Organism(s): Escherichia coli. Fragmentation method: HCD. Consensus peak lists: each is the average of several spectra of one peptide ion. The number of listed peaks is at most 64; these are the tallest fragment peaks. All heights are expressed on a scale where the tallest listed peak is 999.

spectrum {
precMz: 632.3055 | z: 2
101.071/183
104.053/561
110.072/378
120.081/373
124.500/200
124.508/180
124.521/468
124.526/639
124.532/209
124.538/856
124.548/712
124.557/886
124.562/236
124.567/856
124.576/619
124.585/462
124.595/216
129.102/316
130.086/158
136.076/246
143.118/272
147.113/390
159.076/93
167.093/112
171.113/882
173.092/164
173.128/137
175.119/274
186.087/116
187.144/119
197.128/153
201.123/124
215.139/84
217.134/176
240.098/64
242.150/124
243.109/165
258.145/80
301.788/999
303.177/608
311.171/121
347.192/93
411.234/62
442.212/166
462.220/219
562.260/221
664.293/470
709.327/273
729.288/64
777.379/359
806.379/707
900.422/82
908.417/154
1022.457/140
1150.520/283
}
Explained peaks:
147.113,y(1) +K
347.192,y(3) +AE
462.220,y(4) +D
664.293,y(5) +W[Oxidation]
777.379,y(6) +I
908.417,y(7) +M
1022.457,y(8) +N
1150.520,y(10) +GA
171.113,b(2) +IG
242.150,b(3) +A
129.102,y(1)-H2O
130.086,y(1)-NH3
258.145,y(2)-H2O
143.118,a(2)
243.109,internal GAN
104.053,immonium M
Likeliest peptide: IGANMIW[Oxidation]DAEK
Confidence in the match: 99%
Modifications: oxidation on W7
Molecular formula: C55H86N14O18S
Matched intensity: 27%
Protein match: Cysteine synthase A (cysK, P0ABK5)
Position in protein: 45-55
Order taken from the database: A9-E10